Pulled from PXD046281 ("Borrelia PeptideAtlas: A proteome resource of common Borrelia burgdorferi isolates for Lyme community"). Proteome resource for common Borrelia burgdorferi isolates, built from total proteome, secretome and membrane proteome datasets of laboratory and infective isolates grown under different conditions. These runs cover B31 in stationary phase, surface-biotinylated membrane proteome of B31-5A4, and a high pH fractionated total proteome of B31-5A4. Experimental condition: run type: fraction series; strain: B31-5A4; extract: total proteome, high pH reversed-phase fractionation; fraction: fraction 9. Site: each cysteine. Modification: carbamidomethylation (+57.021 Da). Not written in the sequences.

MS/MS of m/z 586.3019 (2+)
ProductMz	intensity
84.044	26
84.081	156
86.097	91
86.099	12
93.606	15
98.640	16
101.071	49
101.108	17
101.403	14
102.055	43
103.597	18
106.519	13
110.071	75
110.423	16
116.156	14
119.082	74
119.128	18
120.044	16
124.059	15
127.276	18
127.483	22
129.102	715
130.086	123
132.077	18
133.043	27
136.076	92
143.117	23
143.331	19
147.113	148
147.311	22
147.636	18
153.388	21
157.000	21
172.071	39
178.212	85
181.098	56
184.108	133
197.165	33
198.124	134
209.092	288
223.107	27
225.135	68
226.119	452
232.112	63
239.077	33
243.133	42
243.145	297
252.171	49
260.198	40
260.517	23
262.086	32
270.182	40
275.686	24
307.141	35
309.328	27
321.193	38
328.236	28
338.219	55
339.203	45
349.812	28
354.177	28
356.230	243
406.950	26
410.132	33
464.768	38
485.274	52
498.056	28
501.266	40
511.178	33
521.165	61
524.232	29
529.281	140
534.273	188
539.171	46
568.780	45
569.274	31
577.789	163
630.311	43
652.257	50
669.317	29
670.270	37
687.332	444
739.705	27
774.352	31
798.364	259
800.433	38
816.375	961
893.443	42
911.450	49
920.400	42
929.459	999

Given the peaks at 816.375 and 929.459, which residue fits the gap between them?
Observed 113.084, residue mass 113.084, matched to leucine or isoleucine (L/I).

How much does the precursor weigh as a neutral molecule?
1170.589 Da; that is (m/z − 1.00728) times 2.

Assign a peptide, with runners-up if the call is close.
NKLQIS(ph)NFK 0.98

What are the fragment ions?
929.459 y7
816.375 y6
129.102 y1-H2O
226.119 b2-NH3
243.145 b2
798.364 y6-H2O
356.230 b3
577.789 parent-NH3++
84.081 imm K-NH3
147.113 y1
529.281 y8++
130.086 y1-NH3
86.097 imm L/I
225.135 b2-H2O
338.219 b3-H2O
911.450 y7-H2O
101.071 imm Q
339.203 b3-NH3
328.236 a3
84.044 imm Q-NH3
101.108 imm K

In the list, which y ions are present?
y1, y6, y7 and y8.

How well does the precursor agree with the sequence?
A theoretical m/z of 586.2972 puts the error at +8.0 ppm.

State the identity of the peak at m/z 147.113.
m/z 147.113 is due to y1, that is, the last residue (K), charge 1+.